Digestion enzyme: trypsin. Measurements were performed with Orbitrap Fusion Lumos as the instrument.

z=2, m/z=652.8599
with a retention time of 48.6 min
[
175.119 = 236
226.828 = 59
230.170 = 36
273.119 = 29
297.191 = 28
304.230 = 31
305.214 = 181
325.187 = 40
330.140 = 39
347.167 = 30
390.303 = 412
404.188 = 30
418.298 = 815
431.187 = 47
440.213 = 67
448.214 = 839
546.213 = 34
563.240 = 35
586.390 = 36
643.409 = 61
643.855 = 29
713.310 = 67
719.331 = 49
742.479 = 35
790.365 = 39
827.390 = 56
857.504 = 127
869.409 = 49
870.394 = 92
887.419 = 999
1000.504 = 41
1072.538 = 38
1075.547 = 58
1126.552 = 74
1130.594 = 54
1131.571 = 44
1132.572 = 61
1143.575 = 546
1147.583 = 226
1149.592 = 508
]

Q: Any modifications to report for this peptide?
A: Yes, it has a TMTpro tag on the N-terminus.

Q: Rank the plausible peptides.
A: (tmtpro)-IPAGVDTGDR
Certainty: 99%

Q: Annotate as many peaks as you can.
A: 175.119 = y1, 273.119 = y2-NH3, 305.214 = cleaved tag, 325.187 = PAGV internal, 330.140 = y3-NH3, 347.167 = y3, 390.303 = a1, 418.298 = b1, 431.187 = y4-NH3, 440.213 = PAGVD internal, 448.214 = y4, 546.213 = y5-NH3, 563.240 = y5, 586.390 = b3, 643.409 = b4, 643.855 = parent-H2O++, 719.331 = y7, 742.479 = b5, 790.365 = y8, 857.504 = b6, 869.409 = y9-H2O, 870.394 = y9-NH3, 887.419 = y9, 1130.594 = b9

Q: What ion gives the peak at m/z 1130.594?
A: m/z: 1130.594 | Ion: b9 | Description: the first 9 residues (IPAGVDTGD), charge 1+

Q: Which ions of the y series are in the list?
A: y1, y3, y4, y5, y7, y8 and y9.

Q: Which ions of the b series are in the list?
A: b1, b3, b4, b5, b6 and b9.